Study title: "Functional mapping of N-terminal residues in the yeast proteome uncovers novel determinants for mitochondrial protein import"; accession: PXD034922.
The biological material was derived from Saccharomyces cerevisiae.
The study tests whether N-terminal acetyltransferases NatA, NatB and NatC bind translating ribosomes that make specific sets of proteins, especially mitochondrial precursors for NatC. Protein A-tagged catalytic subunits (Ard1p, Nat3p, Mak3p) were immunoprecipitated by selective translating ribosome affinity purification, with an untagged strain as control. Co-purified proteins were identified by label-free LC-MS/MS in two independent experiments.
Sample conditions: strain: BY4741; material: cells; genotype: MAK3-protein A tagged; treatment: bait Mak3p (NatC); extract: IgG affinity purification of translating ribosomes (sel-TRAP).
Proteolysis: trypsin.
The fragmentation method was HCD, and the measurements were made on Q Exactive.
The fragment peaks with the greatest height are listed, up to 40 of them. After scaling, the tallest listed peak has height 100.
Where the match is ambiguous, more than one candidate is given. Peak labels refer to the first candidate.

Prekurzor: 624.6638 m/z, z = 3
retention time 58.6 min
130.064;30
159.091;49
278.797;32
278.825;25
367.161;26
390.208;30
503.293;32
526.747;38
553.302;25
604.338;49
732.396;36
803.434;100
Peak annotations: 159.091 is imm(W); 390.208 is y4; 503.293 is y5; 604.338 is y6; 732.396 is y7; 803.434 is y8
Peptide: QLTNLAGNAWAQTLGGTR 90%
Elemental formula: C80H130N26O26
Theoretical neutral mass: 1870.9650 Da
Error: +2.5 ppm
Share of listed intensity explained: 63%
Bond coverage: 5 of 17
Observed mass: 1870.970 Da
Order taken from the database: Q1-W10, G15-R18